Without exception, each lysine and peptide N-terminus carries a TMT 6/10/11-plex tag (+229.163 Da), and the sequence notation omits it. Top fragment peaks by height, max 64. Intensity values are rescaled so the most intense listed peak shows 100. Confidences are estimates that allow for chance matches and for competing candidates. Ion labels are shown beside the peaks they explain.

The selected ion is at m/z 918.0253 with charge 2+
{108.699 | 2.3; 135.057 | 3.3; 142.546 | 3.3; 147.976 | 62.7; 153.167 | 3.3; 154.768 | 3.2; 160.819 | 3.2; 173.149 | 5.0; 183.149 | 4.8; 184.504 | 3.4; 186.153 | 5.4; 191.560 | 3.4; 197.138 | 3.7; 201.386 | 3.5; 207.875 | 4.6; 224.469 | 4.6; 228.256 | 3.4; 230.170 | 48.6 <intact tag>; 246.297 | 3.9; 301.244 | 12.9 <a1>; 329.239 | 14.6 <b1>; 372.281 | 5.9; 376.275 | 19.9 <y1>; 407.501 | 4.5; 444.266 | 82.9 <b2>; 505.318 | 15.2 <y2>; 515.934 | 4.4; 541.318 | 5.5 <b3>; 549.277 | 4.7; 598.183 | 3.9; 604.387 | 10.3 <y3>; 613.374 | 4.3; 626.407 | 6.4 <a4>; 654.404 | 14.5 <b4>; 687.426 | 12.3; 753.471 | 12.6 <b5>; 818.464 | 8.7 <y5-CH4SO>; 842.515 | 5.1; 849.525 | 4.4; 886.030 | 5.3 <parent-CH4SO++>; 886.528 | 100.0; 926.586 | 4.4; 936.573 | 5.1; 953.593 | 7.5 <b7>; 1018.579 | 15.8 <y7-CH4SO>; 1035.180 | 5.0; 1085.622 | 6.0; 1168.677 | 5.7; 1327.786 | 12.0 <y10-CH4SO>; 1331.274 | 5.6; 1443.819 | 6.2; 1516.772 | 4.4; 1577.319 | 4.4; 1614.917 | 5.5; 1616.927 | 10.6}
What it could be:
  VDPLVSLM(ox)MVEK 55%
  VDPLVSLMM(ox)VEK 45%
Too few site-determining ions to place the modification firmly.
Protein match: Proteasome 26S subunit, ATPase 5 (PSMC5, A0A8P0TJF0); Neutral mass: 1834.036 Da

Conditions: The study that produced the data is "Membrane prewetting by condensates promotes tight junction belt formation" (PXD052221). Biological source: Canis lupus familiaris. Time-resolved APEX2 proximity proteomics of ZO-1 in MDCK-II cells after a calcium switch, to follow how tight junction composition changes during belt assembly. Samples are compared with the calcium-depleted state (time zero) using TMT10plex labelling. Cleavage enzyme: trypsin. Mass spectrometer: Orbitrap Fusion Lumos.